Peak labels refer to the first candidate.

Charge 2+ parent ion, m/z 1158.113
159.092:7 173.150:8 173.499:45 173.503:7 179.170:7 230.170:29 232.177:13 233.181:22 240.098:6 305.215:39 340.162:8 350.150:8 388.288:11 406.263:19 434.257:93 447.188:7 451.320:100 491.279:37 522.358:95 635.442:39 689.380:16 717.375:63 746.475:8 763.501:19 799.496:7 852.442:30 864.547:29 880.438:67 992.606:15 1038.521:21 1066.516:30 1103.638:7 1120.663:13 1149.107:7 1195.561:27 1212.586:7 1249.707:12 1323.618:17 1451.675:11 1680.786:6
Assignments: {"y(1)": 451.320, "y(2)": 522.358, "b(1)": 434.257, "b(5)": 880.438, "b(4)": 717.375, "y(3)": 635.442, "whole tag": 305.215, "b(2)": 491.279, "a(5)": 852.442, "b(6)": 1066.516, "y(5)": 864.547, "b(7)": 1195.561, "a(6)": 1038.521, "a(1)": 406.263, "y(4)": 763.501, "b(8)": 1323.618, "a(4)": 689.380, "y(6)": 992.606, "y(7)": 1120.663, "y(8)": 1249.707, "b(9)": 1451.675, "y(4)-NH3": 746.475, "internal YW": 350.150, "precursor-H2O++": 1149.107, "internal GPEY": 447.188, "y(7)-NH3": 1103.638, "imm(W)": 159.092, "b(11)": 1680.786}
Interpretation: [+304.2071]-EGPEYWEQQTQIAK[+304.2071] - 0.99
PTMs: a TMTpro tag on the N-terminus and a TMTpro tag on K14 | Chemical formula: C92[13C]14H161N21[15N]4O32 | Theoretical neutral mass: 2314.2091 Da | Cleavages seen: 12 of 13 | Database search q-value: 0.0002 | Order taken from the database: P3-E4

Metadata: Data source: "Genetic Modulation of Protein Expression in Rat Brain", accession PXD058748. This one is from Rattus norvegicus. Sample conditions: material: whole brain. enzyme=trypsin. Instrument and fragmentation method: Orbitrap Fusion, HCD.